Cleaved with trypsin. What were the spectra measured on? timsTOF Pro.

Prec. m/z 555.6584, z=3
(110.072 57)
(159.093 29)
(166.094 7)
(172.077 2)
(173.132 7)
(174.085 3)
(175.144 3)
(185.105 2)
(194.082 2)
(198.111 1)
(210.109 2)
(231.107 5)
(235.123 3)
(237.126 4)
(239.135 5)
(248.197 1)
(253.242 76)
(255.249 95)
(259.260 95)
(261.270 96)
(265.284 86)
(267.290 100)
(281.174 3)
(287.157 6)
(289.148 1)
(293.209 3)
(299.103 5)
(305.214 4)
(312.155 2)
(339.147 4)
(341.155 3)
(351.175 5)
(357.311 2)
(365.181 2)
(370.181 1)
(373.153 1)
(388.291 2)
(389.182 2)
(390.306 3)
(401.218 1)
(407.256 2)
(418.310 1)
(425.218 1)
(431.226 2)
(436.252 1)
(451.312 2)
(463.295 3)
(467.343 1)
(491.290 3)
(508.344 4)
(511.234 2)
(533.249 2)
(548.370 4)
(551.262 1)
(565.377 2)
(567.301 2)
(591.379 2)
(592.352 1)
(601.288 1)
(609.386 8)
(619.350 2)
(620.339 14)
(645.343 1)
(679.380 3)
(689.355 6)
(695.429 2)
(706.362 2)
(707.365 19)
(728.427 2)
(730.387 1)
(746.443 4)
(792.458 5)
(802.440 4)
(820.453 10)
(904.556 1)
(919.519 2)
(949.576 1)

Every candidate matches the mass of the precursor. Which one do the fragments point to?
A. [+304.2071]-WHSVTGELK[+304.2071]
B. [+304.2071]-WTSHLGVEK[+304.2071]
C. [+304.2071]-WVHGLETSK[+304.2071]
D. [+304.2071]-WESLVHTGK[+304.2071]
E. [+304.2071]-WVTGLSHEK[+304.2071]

[+304.2071]-WESLVHTGK[+304.2071], candidate D.

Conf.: 99%
Peak assignments: y1 451.31; y2 508.34; y3 609.39; y4 746.44; b1 491.29; b2 620.34; b3 707.37; b4 820.45; b5 919.52; y3-H2O 591.38; y4-H2O 728.43; b3-H2O 689.36; b4-H2O 802.44; a1 463.30; a3 679.38; a4 792.46; imm. H 110.07; imm. W 159.09; intact tag 305.21